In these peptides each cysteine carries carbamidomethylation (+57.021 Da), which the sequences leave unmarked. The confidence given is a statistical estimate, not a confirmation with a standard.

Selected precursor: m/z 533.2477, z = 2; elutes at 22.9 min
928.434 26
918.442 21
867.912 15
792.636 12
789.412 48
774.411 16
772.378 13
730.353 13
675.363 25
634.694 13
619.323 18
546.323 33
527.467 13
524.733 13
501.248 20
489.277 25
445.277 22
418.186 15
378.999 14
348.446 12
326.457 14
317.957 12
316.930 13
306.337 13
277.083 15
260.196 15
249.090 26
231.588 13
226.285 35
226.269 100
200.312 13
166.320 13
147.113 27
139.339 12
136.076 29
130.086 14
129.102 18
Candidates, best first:
1. M[Oxidation]ENETGQIK [99%]
Calculated mass: 1064.4808 Da; Matched intensity: 40%; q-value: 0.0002; Protein: KOW domain-containing protein (CHLRE_16g652550v5, A8J9D9); Protein positions: 116-124
Peak identities:
147.113 y1
260.196 y2
445.277 y4
546.323 y5
675.363 y6
789.412 y7
918.442 y8
277.083 b2
129.102 y1-H2O
130.086 y1-NH3
772.378 y7-NH3
249.090 a2
501.248 parent-CH4SO^2
524.733 parent-NH3^2

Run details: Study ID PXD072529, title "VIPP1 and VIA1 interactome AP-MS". Organisms in this study: Synechocystis sp. PCC 6803 and Chlamydomonas reinhardtii. The sample: extract: co-immunoprecipitation eluate, in-gel trypsin digest. Digestion of the proteins employed trypsin. Acquired with HCD fragmentation.